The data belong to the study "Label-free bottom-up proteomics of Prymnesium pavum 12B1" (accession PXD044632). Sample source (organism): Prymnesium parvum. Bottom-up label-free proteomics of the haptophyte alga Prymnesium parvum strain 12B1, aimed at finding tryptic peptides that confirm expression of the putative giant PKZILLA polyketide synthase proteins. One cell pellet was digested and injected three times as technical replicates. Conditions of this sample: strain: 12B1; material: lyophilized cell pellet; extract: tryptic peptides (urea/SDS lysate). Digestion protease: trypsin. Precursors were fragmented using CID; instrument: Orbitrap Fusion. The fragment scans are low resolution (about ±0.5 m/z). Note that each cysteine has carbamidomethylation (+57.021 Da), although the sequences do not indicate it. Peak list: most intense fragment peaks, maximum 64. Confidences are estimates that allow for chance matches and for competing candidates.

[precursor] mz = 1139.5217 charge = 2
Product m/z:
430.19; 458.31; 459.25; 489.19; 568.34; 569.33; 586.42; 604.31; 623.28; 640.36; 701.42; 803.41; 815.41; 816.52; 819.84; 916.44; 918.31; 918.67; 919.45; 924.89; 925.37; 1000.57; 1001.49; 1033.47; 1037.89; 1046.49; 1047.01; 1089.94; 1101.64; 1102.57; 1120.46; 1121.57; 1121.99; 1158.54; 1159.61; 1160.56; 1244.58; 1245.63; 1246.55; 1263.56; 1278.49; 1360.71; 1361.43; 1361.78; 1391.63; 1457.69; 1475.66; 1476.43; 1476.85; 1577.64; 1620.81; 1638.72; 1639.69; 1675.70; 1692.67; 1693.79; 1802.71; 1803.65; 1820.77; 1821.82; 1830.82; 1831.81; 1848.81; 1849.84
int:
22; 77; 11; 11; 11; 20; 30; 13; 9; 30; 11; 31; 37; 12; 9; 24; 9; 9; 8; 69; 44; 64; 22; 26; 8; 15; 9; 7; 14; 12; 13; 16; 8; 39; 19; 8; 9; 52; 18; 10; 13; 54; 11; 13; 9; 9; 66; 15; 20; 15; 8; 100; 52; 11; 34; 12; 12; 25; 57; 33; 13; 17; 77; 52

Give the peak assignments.
y(4)	458.31
y(5)	586.42
y(6)	701.42
y(7)	815.41
y(9)	1000.57
y(10)	1101.64
y(11)	1158.54
y(12)	1245.63
y(13)	1360.71
y(14)	1475.66
y(15)	1638.72
y(15)^2	819.84
y(17)	1848.81
y(17)^2	924.89
y(19)^2	1046.49
y(20)^2	1089.94
b(4)	430.19
b(6)	640.36
b(7)	803.41
b(8)	918.31
b(9)	1033.47
b(10)	1120.46
b(12)	1278.49
b(15)	1577.64
b(16)	1692.67
b(17)	1820.77
y(5)-H2O	568.34
y(5)-NH3	569.33
y(14)-H2O	1457.69
y(15)-H2O	1620.81
y(17)-H2O	1830.82
y(17)-NH3	1831.81
b(6)-NH3	623.28
b(16)-NH3	1675.70
b(17)-H2O	1802.71
b(17)-NH3	1803.65
y(4) 13C	459.25
y(7) 13C	816.52
y(9) 13C	1001.49
y(11) 13C	1159.61
y(12) 13C	1246.55
y(15) 13C	1639.69
b(16) 13C	1693.79
b(17) 13C	1821.82
y(17) 13C	1849.84

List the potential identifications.
VSNEPIYDDSGTGQNDQPITK
Chance of being right: 99%

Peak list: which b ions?
b4, b6, b7, b8, b9, b10, b12, b15, b16 and b17.

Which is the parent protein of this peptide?
Uncharacterized protein (AB1Y20_021338, A0AB34JKZ6), residues 109 to 129.

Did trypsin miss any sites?
Missed cleavages: none.

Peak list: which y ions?
y4, y5, y6, y7, y9, y10, y11, y12, y13, y14, y15, y17, y19 and y20.